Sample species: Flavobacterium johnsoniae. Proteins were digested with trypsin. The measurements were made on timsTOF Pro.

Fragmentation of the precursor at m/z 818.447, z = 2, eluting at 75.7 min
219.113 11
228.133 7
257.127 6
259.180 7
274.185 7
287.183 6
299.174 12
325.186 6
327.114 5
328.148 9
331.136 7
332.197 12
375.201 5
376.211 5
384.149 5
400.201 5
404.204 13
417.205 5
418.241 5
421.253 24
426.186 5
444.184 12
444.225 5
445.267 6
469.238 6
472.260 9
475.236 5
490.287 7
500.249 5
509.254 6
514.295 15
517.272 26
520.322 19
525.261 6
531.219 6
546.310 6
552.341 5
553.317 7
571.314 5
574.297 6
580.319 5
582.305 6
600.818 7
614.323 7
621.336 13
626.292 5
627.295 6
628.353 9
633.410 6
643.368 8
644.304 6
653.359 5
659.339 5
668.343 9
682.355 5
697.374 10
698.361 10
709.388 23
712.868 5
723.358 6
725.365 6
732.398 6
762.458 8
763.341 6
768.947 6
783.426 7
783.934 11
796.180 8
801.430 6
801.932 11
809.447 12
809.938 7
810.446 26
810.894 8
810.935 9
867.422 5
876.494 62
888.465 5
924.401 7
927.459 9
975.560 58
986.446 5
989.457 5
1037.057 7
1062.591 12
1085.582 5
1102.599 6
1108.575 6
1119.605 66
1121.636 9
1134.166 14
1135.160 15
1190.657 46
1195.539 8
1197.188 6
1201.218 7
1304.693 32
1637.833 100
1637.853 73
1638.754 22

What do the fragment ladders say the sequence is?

A precursor at m/z 818.447 with charge 2+ means a neutral mass of 1634.879 Da.

In the y series, reading runs from the C-terminus and begins at water plus a proton (19.018):
y2 274.185: +255.167 = a gap that fits R + V (order open)
y3 421.253: +147.068 = F
y4 520.322: +99.069 = V
y5 633.410: +113.088 = L/I
y6 762.458: +129.048 = E
y7 876.494: +114.036 = N
y8 975.560: +99.066 = V
y9 1062.591: +87.031 = S
y10 1119.605: +57.014 = G
y11 1190.657: +71.052 = A
y12 1304.693: +114.036 = N
Intact peptide (MH+) less the final y ion: 331.19 = a gap, not read here

b ladder, starting at 1.007 for a proton, read from the N-terminus:
b2 219.113: +218.106 = a gap that fits A + F (order open)
b3 332.197: +113.084 = L/I
b5 517.272: +185.075 = a gap that fits A + N, or G + Q (order open)
b6 574.297: +57.025 = G

Reading, N- to C-terminus: [218.106]LNAGSVNELVF[255.167] (unresolved stretches are given as masses). L is written for L/I.

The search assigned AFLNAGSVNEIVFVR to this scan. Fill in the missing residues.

Gap 218.106 -> AF (218.106)
Gap 255.167 -> VR (255.170)
Peptide mass: 1634.878 Da (calculated).

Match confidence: almost certain, 99%
Assignments: 219.11 (b2), 274.19 (y2), 332.20 (b3), 375.20 (int(FLN)), 421.25 (y3), 500.25 (b5-NH3), 517.27 (b5), 520.32 (y4), 574.30 (b6), 633.41 (y5), 644.30 (b7-NH3), 709.39 (y13++), 762.46 (y6), 809.45 (precursor-H2O++), 809.94 (precursor-NH3++), 876.49 (y7), 975.56 (y8), 986.45 (b10-NH3), 1062.59 (y9), 1102.60 (y10-NH3), 1119.61 (y10), 1190.66 (y11), 1304.69 (y12)